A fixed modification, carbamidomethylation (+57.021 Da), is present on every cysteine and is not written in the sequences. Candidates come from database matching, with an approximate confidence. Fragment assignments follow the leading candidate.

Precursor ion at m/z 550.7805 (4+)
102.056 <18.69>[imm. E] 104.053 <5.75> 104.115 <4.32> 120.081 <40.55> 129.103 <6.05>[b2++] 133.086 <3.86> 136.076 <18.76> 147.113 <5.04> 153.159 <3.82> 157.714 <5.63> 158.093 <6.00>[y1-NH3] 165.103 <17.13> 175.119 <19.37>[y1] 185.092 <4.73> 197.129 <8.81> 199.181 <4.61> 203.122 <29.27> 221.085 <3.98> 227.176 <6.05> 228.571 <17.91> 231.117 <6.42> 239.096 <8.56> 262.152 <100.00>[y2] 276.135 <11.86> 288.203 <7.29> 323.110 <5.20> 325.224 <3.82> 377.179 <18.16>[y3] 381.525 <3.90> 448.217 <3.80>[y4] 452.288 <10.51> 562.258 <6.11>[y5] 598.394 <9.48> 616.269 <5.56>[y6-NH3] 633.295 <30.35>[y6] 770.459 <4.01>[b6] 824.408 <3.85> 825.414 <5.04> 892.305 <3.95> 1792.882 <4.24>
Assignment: KKVWLDPNETNEIANAN(deam)SR
Chance of being right: 0.90
PTMs: deamidation on N17 | Monoisotopic mass: 2199.0920 Da | Precursor error: +0.4 ppm | Explained intensity: 45% | Bonds covered: 8 of 18 | Protein match: Large ribosomal subunit protein eL19 (Rpl19, P84099) | Position in protein: 20-38 | Organism: Mus musculus | Measured neutral mass: 2199.093 Da

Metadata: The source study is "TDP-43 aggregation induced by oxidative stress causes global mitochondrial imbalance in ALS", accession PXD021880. The sample was obtained from Mus musculus. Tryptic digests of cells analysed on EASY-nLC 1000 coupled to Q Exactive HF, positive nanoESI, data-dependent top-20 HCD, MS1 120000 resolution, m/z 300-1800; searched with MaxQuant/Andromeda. The proteins underwent trypsin digestion. The spectra were recorded on Q Exactive HF. These are deconvoluted peaks, so an ion of higher charge, the precursor included, can appear at its 1+ m/z.